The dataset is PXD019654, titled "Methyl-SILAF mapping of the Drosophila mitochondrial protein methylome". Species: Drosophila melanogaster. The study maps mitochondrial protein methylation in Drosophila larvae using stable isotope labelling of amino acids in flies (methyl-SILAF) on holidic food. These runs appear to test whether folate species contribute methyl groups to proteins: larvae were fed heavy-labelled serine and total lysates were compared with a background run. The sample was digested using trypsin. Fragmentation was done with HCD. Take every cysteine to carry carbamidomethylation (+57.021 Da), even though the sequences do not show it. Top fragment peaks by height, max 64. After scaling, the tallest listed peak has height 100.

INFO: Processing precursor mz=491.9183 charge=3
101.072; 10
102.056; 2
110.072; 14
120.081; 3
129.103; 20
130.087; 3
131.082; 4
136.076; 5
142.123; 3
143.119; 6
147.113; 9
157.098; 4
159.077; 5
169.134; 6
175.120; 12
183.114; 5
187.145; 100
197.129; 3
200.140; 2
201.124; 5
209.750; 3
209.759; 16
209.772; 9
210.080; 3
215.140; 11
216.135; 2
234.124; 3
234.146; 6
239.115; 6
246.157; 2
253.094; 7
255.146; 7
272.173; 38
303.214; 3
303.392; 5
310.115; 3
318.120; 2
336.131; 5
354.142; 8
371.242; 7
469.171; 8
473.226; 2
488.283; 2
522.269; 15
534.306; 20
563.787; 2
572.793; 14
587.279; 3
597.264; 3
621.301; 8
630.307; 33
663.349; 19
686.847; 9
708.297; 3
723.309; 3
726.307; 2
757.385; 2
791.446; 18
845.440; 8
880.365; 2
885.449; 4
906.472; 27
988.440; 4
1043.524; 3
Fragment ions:
ion	m/z
y1 +R	175.120
y2 +P	272.173
y3 +V	371.242
y4 +Y	534.306
y5 +E	663.349
y6 +K	791.446
y7 +D	906.472
y8 +H	1043.524
y8++	522.269
y9++ +T	572.793
y10++ +D	630.307
y11++ +L	686.847
b2 +TL	215.140
y2-NH3	255.146
y9-H2O++	563.787
y10-H2O++	621.301
b2-H2O	197.129
a2	187.145
int TH	239.115
int HD	253.094
int DTH-H2O	336.131
int DTH	354.142
int DTHD	469.171
immonium E	102.056
immonium H	110.072
immonium Y	136.076
Plausible peptides:
1. TLDTHDKEYVPR (very strong, 99%)
Modifications: none
Monoisotopic mass: 1472.7260 Da
Precursor mass error: +4.8 ppm
Explained intensity: 69%
Bonds covered: 11 of 11
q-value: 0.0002
Taxon: Drosophila melanogaster
Residues the ladder does not order: none